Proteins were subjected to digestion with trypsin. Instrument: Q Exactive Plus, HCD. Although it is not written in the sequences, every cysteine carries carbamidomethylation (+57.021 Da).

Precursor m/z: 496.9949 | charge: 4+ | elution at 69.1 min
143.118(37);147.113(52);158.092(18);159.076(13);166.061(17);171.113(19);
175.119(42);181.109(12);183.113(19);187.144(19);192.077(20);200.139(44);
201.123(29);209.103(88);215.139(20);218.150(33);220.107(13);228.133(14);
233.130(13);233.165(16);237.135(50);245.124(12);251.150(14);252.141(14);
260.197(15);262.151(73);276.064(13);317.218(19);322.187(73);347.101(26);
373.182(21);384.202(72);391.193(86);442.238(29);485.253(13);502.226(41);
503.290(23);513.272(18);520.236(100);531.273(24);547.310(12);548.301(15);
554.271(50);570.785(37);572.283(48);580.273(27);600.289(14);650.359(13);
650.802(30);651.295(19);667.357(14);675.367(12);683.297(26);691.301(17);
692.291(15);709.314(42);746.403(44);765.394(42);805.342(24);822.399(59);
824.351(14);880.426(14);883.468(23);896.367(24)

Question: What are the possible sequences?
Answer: AHLYSLCDAAHAQTEVAK
Certainty: very strong, 99%

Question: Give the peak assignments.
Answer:
* 147.113 = y1
* 181.109 = a2
* 200.139 = y2-H2O
* 201.123 = y2-NH3
* 209.103 = b2
* 218.150 = y2
* 317.218 = y3
* 322.187 = b3
* 347.101 = CDA internal
* 442.238 = y8²⁺
* 485.253 = b4
* 513.272 = y10²⁺
* 547.310 = y5
* 554.271 = b5-H2O
* 570.785 = y11²⁺
* 572.283 = b5
* 650.802 = y12²⁺
* 667.357 = b6-H2O
* 675.367 = y6
* 746.403 = y7
* 880.426 = y16-NH3²⁺
* 883.468 = y8

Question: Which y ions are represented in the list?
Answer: y1, y2, y3, y5, y6, y7, y8, y10, y11 and y12.

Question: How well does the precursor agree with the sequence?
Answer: The error is +1.6 ppm, given a calculated m/z of 496.9941.

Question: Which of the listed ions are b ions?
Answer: b2, b3, b4 and b5.